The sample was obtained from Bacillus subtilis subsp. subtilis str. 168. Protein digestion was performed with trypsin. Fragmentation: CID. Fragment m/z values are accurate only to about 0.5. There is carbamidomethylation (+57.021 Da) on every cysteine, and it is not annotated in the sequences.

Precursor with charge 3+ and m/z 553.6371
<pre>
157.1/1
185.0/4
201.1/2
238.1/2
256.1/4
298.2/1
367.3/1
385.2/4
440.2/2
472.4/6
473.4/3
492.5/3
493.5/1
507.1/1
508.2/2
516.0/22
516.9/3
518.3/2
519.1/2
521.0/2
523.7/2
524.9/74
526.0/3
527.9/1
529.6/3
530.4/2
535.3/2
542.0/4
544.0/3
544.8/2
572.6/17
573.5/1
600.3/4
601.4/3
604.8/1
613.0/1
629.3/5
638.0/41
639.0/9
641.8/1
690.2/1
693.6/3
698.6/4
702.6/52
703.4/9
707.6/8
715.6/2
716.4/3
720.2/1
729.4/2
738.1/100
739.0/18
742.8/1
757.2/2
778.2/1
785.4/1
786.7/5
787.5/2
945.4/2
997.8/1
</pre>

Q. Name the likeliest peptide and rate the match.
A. SPAEMLSPRMSILVK
Probability: 0.99

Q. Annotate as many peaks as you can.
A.
y13^2: 738.1
y14^3: 524.9
y12^2: 702.6
y11^2: 638.0
y9^2: 516.0
y10^2: 572.6
b13^2: 707.6
b6: 629.3
y14^2: 786.7
b4: 385.2
b3: 256.1
b2: 185.0
b7: 716.4
b3-H2O: 238.1
b14^2: 757.2

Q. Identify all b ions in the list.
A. b2, b3, b4, b6, b7, b13 and b14.

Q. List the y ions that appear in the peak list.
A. y9, y10, y11, y12, y13 and y14.

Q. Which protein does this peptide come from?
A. Uncharacterized protein YqkB (yqkB, P54565), residues 93 to 107.